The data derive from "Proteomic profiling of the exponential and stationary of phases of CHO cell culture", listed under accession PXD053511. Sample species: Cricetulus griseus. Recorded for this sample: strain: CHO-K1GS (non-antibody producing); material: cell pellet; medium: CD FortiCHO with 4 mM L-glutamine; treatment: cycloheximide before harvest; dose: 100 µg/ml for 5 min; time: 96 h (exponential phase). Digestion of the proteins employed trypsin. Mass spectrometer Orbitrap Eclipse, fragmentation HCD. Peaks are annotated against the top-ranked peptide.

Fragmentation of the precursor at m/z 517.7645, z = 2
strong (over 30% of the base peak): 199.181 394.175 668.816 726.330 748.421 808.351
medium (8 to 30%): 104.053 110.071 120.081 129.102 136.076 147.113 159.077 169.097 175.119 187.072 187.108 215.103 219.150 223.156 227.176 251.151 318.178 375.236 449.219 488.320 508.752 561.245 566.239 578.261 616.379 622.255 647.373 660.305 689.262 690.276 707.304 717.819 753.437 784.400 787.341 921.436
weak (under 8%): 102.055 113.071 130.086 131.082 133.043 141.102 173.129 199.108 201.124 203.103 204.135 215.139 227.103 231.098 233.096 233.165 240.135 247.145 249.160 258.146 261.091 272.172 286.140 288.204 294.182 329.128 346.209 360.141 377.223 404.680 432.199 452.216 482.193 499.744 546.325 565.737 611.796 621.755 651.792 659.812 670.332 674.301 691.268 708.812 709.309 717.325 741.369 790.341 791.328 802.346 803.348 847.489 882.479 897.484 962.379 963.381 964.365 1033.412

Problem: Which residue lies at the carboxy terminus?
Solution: Lysine, i.e. K.

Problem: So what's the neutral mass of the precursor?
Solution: 1033.514 Da, i.e. (m/z − 1.00728) × 2.

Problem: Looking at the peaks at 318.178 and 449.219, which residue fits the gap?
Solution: With a residue mass of 131.040, methionine (M) matches the gap of 131.041.

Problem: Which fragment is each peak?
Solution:
  808.351 y7
  199.181 a2
  129.102 y1-H2O
  227.176 b2
  104.053 imm M
  690.276 y6-NH3
  578.261 y5
  147.113 y1
  921.436 y8
  707.304 y6
  187.108 y2-NH3
  449.219 y4
  318.178 y3
  130.086 y1-NH3
  452.216 y8-H2O 2+
  791.328 y7-NH3
  360.141 int(TEE)
  790.341 y7-H2O
  102.055 imm E
  404.680 y7 2+
  204.135 y2

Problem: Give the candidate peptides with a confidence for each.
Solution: IITEEMNGK
Confidence: 0.99
Other candidates: -
Probable second peptide in the scan: TGMEPAC(cam)LGC(cam)C(cam)HR (3+), giving b2 159.077, y1 175.119, y5 689.262, y6 802.346, y7 962.379, y8 1033.412